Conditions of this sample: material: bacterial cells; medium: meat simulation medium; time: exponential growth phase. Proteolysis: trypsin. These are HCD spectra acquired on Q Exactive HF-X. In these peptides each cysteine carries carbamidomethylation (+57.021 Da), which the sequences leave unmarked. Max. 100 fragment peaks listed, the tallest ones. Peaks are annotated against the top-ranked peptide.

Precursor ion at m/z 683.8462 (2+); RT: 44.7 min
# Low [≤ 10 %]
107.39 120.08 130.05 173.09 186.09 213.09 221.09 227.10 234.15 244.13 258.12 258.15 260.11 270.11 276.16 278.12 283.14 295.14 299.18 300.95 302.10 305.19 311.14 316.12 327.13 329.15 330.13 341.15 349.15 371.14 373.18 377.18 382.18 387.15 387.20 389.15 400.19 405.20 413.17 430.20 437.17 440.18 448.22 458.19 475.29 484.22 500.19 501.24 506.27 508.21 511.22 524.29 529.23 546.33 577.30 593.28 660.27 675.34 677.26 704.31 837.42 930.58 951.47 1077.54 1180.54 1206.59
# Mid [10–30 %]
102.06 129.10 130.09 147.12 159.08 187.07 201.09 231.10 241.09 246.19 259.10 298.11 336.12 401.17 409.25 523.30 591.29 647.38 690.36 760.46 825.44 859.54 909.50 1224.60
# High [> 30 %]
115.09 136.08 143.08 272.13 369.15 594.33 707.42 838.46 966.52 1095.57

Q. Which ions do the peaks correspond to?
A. 147.12 (y1 +K); 246.19 (y2 +V); 409.25 (y3 +Y); 523.30 (y4 +N); 594.33 (y5 +A); 707.42 (y6 +I); 838.46 (y7 +M); 909.50 (y8 +A); 966.52 (y9 +G); 1095.57 (y10 +E); 1224.60 (y11 +E); 143.08 (b2 +AA); 272.13 (b3 +E); 401.17 (b4 +E); 458.19 (b5 +G); 529.23 (b6 +A); 660.27 (b7 +M); 129.10 (y1-H2O); 130.09 (y1-NH3); 506.27 (y4-NH3); 577.30 (y5-NH3); 1077.54 (y10-H2O); 1206.59 (y11-H2O); 440.18 (b5-H2O); 511.22 (b6-H2O); 115.09 (a2); 244.13 (a3); 373.18 (a4); 501.24 (a6); 159.08 (int EG-CO); 173.09 (int AE-CO); 186.09 (int AN); 187.07 (int EG); 201.09 (int AE); 231.10 (int EE-CO); 241.09 (int EE-H2O); 259.10 (int EE); 278.12 (int NY); 298.11 (int EEG-H2O); 299.18 (int IAN); 316.12 (int EEG); 330.13 (int AEE); 349.15 (int ANY); 389.15 (int EGAM); 448.22 (int ANYV); 102.06 (Imm-E); 136.08 (Imm-Y)

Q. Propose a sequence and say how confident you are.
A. {"AAEEGAMIANYVK": "almost certain"}
Looks chimeric with: YGDTAVLTAAVASK (2+, m/z 683.87): 221.09 (b2); 234.15 (y2); 305.19 (y3); 336.12 (b3); 437.17 (b4); 475.29 (y5); 508.21 (b5); 647.38 (y7); 760.46 (y8); 859.54 (y9); 930.58 (y10)